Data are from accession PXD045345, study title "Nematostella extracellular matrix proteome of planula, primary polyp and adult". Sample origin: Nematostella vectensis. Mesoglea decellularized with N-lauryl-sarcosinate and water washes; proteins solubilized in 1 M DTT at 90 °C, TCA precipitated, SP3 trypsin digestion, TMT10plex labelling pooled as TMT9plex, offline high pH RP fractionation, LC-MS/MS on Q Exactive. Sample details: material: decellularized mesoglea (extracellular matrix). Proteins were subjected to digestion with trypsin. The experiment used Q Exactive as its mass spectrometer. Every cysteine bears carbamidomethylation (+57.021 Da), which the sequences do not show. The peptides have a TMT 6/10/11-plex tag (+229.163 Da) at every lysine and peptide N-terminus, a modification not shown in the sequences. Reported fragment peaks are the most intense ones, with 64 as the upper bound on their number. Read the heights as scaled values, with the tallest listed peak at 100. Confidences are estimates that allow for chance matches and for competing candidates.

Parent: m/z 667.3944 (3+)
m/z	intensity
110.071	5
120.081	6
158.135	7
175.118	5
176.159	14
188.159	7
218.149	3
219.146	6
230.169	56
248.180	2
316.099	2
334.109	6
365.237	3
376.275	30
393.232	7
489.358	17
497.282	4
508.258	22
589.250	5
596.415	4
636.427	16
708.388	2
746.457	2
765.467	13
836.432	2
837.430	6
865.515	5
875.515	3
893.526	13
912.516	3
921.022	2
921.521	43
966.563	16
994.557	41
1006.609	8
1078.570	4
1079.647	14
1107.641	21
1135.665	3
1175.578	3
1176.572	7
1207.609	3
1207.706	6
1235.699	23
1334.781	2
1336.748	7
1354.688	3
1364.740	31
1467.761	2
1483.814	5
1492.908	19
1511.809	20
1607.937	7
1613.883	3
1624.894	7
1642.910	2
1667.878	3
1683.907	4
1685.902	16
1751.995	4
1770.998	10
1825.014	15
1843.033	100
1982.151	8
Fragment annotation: 120.081 = imm F, 230.169 = intact tag, 365.237 = a(1), 376.275 = y(1), 393.232 = b(1), 489.358 = y(2), 508.258 = b(2), 636.427 = y(3), 765.467 = y(4), 865.515 = b(3), 875.515 = y(5)-H2O, 893.526 = y(5), 966.563 = a(4), 994.557 = b(4), 1006.609 = y(6), 1079.647 = a(5), 1107.641 = b(5), 1207.706 = a(6), 1235.699 = b(6), 1336.748 = a(7), 1364.740 = b(7), 1483.814 = a(8), 1492.908 = y(8), 1511.809 = b(8), 1607.937 = y(9), 1624.894 = b(9)
Likeliest peptide: YDKEIQEFLK
P(correct): 99%
Other contenders: none found
Formula: C85[13C]12H153N16[15N]3O25 | Theoretical neutral mass: 1999.1599 Da | Precursor error: +0.8 ppm | Share of listed intensity explained: 56% | Bond coverage: 9 of 9 | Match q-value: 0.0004 | Source protein: Lipocalin/cytosolic fatty-acid binding domain-containing protein (NEMVEDRAFT_v1g170611, A7SH61) | Protein positions: 151-160 | Protein's organism: Nematostella vectensis